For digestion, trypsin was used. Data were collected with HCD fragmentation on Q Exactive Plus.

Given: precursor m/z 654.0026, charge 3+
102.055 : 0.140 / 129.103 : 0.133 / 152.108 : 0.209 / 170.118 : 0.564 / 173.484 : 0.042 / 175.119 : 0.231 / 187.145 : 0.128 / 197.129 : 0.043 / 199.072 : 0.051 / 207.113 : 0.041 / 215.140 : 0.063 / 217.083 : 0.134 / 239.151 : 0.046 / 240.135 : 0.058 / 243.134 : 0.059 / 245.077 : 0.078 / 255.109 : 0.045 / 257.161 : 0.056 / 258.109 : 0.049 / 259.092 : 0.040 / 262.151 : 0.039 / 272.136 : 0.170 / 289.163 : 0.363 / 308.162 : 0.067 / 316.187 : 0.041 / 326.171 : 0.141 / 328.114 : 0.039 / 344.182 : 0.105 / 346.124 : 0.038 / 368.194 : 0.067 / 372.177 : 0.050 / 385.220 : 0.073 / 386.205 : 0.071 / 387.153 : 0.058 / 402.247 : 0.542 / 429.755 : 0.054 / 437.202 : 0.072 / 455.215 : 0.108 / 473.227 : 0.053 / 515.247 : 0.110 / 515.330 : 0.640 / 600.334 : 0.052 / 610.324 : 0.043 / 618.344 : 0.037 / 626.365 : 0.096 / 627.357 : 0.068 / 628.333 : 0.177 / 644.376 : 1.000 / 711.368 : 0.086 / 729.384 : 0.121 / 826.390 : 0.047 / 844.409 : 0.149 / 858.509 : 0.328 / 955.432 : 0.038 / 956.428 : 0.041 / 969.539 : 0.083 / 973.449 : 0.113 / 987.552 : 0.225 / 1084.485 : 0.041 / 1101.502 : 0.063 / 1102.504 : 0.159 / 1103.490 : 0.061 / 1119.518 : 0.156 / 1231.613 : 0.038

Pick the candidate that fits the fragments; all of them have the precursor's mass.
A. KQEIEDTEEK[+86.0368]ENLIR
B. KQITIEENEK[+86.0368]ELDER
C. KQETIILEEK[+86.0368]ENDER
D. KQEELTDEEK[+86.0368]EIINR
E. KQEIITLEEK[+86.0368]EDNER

KQEELTDEEK[+86.0368]EIINR, option D. Count the b and y ions that match: 13 for A, 2 for B, 4 for C, 17 for D and 3 for E.

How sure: fairly confident
Explained peaks:
m/z 102.055: imm. E
m/z 175.119: y1
m/z 187.145: int. LT-28
m/z 197.129: int. LT-18
m/z 199.072: int. TD-18
m/z 215.140: int. LT
m/z 217.083: int. TD
m/z 239.151: b2-18
m/z 240.135: b2-17
m/z 243.134: int. EL
m/z 245.077: int. DE
m/z 257.161: b2
m/z 258.109: int. QE
m/z 259.092: int. EE
m/z 272.136: y2-17
m/z 289.163: y2
m/z 316.187: int. EK[+86.0368]-28
m/z 326.171: int. EK[+86.0368]-18
m/z 328.114: int. TDE-18
m/z 344.182: int. EK[+86.0368]
m/z 346.124: int. TDE
m/z 368.194: b3-18
m/z 372.177: int. EEL
m/z 385.220: y3-17
m/z 386.205: b3
m/z 387.153: int. QEE
m/z 402.247: y3
m/z 429.755: y6^2
m/z 455.215: int. EEK[+86.0368]-18
m/z 473.227: int. EEK[+86.0368]
m/z 515.247: b4
m/z 515.330: y4
m/z 600.334: a5
m/z 610.324: b5-18
m/z 626.365: y5-18
m/z 628.333: b5
m/z 644.376: y5
m/z 711.368: b6-18
m/z 729.384: b6
m/z 826.390: b7-18
m/z 844.409: b7
m/z 858.509: y6
m/z 955.432: b8-18
m/z 956.428: b8-17
m/z 969.539: y7-18
m/z 973.449: b8
m/z 987.552: y7
m/z 1084.485: b9-18
m/z 1102.504: b9
m/z 1231.613: y9